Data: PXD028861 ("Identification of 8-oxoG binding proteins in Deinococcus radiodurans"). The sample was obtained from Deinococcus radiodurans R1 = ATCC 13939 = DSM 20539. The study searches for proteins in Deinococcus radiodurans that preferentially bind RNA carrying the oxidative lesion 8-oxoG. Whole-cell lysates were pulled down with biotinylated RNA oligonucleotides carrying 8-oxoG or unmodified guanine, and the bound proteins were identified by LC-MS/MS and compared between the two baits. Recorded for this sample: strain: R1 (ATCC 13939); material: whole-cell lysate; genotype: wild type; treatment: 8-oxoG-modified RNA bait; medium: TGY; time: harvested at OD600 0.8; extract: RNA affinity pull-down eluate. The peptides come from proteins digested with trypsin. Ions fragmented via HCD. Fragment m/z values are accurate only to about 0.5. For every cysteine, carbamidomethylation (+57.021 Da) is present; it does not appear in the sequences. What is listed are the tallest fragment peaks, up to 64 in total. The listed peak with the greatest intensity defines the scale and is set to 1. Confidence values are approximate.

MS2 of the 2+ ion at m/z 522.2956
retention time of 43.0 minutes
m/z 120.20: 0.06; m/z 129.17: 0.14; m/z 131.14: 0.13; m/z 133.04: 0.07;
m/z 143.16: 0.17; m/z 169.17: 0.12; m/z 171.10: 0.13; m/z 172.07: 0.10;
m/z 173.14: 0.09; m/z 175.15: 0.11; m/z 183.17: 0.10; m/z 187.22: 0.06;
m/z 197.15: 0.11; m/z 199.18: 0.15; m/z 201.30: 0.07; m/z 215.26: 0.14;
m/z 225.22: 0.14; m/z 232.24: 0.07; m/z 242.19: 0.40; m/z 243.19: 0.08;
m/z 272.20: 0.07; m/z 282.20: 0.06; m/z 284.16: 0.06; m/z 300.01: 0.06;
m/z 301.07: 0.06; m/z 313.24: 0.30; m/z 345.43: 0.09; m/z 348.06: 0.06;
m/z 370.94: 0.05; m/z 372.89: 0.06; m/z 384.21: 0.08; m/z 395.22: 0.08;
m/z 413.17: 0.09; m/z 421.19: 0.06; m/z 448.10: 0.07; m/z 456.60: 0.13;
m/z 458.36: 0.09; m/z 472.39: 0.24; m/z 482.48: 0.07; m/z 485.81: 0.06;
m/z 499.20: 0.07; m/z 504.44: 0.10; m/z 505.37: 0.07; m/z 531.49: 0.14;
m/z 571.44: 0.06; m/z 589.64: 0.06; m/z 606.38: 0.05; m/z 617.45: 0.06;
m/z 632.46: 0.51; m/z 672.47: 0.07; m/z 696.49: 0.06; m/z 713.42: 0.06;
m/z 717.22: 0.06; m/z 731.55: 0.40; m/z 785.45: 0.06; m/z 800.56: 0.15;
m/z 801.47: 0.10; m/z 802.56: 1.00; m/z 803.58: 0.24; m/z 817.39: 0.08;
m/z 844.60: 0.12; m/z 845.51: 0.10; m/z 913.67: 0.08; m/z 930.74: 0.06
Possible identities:
  IQAVTGELGR (99%)
Calculated mass: 1042.5771 Da
Error: -0.4 ppm
Share of listed intensity explained: 48%
Bond coverage: 8 of 9
Precursor neutral mass: 1042.577 Da
Matched peaks:
m/z 120.20: 0.06 "unknown"; m/z 129.17: 0.14 "unknown"; m/z 131.14: 0.13 "unknown"; m/z 133.04: 0.07 "unknown";
m/z 143.16: 0.17 "unknown"; m/z 169.17: 0.12 "unknown"; m/z 171.10: 0.13 "unknown"; m/z 172.07: 0.10 "unknown";
m/z 173.14: 0.09 "unknown"; m/z 175.15: 0.11 "y1"; m/z 183.17: 0.10 "unknown"; m/z 187.22: 0.06 "unknown";
m/z 197.15: 0.11 "unknown"; m/z 199.18: 0.15 "unknown"; m/z 201.30: 0.07 "unknown"; m/z 215.26: 0.14 "y2-NH3";
m/z 225.22: 0.14 "b2-NH3"; m/z 232.24: 0.07 "y2"; m/z 242.19: 0.40 "b2"; m/z 243.19: 0.08 "unknown";
m/z 272.20: 0.07 "unknown"; m/z 282.20: 0.06 "unknown"; m/z 284.16: 0.06 "unknown"; m/z 300.01: 0.06 "unknown";
m/z 301.07: 0.06 "unknown"; m/z 313.24: 0.30 "b3"; m/z 345.43: 0.09 "y3"; m/z 348.06: 0.06 "unknown";
m/z 370.94: 0.05 "unknown"; m/z 372.89: 0.06 "unknown"; m/z 384.21: 0.08 "unknown"; m/z 395.22: 0.08 "b4-NH3";
m/z 413.17: 0.09 "unknown"; m/z 421.19: 0.06 "unknown"; m/z 448.10: 0.07 "unknown"; m/z 456.60: 0.13 "unknown";
m/z 458.36: 0.09 "unknown"; m/z 472.39: 0.24 "unknown"; m/z 482.48: 0.07 "unknown"; m/z 485.81: 0.06 "unknown";
m/z 499.20: 0.07 "unknown"; m/z 504.44: 0.10 "unknown"; m/z 505.37: 0.07 "unknown"; m/z 531.49: 0.14 "y5";
m/z 571.44: 0.06 "unknown"; m/z 589.64: 0.06 "unknown"; m/z 606.38: 0.05 "unknown"; m/z 617.45: 0.06 "unknown";
m/z 632.46: 0.51 "y6"; m/z 672.47: 0.07 "unknown"; m/z 696.49: 0.06 "unknown"; m/z 713.42: 0.06 "y7-H2O";
m/z 717.22: 0.06 "unknown"; m/z 731.55: 0.40 "y7"; m/z 785.45: 0.06 "y8-NH3"; m/z 800.56: 0.15 "unknown";
m/z 801.47: 0.10 "unknown"; m/z 802.56: 1.00 "y8"; m/z 803.58: 0.24 "y8 isotope"; m/z 817.39: 0.08 "unknown";
m/z 844.60: 0.12 "unknown"; m/z 845.51: 0.10 "unknown"; m/z 913.67: 0.08 "y9-NH3"; m/z 930.74: 0.06 "y9"